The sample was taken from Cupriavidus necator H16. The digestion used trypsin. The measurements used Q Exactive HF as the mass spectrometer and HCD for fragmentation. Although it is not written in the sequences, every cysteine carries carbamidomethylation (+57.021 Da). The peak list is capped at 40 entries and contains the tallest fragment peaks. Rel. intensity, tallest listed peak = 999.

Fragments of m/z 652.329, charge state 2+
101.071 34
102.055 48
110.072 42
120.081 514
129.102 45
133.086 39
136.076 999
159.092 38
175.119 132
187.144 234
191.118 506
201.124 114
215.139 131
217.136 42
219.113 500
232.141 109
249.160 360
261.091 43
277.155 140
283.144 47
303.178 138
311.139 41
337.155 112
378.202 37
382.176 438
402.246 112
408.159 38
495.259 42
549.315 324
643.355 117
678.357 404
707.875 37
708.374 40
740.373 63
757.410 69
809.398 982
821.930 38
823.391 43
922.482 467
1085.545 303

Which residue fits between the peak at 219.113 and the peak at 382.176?
Spacing 163.063 -> tyrosine (Y), residue mass 163.063.

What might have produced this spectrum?
AFYIMEFVAGR
Probability correct: 99%

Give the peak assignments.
[(175.119, "y1"), (232.141, "y2"), (303.178, "y3"), (402.246, "y4"), (549.315, "y5"), (678.357, "y6"), (809.398, "y7"), (922.482, "y8"), (1085.545, "y9"), (219.113, "b2"), (382.176, "b3"), (495.259, "b4"), (191.118, "a2"), (249.160, "internal-YI-CO"), (261.091, "internal-ME"), (277.155, "internal-YI"), (283.144, "internal-FY-CO"), (311.139, "internal-FY"), (408.159, "internal-MEF"), (102.055, "imm(E)"), (120.081, "imm(F)"), (136.076, "imm(Y)")]

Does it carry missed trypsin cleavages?
The peptide contains none.

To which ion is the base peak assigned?
m/z 136.076 = imm(Y); the immonium ion of tyrosine.